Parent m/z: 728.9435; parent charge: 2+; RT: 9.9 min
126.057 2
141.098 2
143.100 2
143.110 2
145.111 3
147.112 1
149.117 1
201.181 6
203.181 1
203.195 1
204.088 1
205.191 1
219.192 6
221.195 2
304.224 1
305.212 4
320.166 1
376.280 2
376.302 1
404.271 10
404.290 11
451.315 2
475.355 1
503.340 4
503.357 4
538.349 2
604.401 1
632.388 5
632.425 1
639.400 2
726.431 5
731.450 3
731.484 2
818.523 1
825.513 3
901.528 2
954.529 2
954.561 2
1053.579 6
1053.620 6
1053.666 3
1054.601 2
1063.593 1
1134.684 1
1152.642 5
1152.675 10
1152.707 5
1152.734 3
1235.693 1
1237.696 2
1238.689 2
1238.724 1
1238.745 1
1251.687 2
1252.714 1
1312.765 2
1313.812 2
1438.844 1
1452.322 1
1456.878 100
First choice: (+304.21)-VVEVSTSK(+304.21) - very high, 99%
Modifications: an iTRAQ 8-plex tag on the N-terminus and an iTRAQ 8-plex tag on K8; Chemical formula: C50[13C]14H113N15[15N]2O20; Theoretical neutral mass: 1455.8758 Da; Share of listed intensity explained: 54%; Bond coverage: 7 of 7; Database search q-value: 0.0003; Precursor neutral mass: 1455.872 Da; Order not fixed by the main ion series: none
Fragment assignments: 305.212 is cleaved tag, 376.280 is a1, 451.315 is y1, 475.355 is a2, 503.357 is b2, 538.349 is y2, 604.401 is a3, 632.388 is b3, 639.400 is y3, 726.431 is y4, 731.450 is b4, 825.513 is y5, 901.528 is b6-H2O, 954.529 is y6, 1053.620 is y7, 1456.878 is precursor

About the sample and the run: Sample source (organism): Arachis hypogaea. The proteins underwent trypsin digestion. Tandem mass spectra were obtained on TripleTOF 5600.